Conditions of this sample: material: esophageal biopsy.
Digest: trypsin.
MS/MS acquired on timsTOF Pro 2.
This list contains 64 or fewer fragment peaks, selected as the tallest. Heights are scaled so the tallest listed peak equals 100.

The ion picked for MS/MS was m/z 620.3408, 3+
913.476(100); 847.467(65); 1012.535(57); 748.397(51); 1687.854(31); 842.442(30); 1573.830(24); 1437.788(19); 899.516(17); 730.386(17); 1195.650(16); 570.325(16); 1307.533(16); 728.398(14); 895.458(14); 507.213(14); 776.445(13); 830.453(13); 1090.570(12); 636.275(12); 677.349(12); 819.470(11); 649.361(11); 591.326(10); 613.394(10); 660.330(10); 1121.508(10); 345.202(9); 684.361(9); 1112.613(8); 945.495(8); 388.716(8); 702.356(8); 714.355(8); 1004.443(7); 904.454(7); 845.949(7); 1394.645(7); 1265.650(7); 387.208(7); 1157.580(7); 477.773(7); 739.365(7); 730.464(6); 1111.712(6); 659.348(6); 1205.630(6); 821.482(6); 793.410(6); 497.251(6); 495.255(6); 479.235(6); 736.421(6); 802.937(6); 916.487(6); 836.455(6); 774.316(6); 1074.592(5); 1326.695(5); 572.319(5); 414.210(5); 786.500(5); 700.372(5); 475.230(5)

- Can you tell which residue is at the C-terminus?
  K, that is, lysine.

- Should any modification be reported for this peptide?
  No, none.

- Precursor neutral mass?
  Computed: 1858.001 Da. Method: (m/z − 1.00728) × 3.

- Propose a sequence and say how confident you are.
  1. AVSFKSQVVAGTNYFIK [99%]

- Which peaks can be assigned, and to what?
  387.208 -> b4-H2O, 570.325 -> y4, 684.361 -> y5, 730.386 -> b7-H2O, 748.397 -> b7, 819.470 -> a8, 830.453 -> b8-NH3, 836.455 -> y15-NH3²⁺, 842.442 -> y7, 847.467 -> b8, 895.458 -> y8-H2O, 913.476 -> y8, 1012.535 -> y9, 1074.592 -> b11, 1326.695 -> y12, 1437.788 -> y13-NH3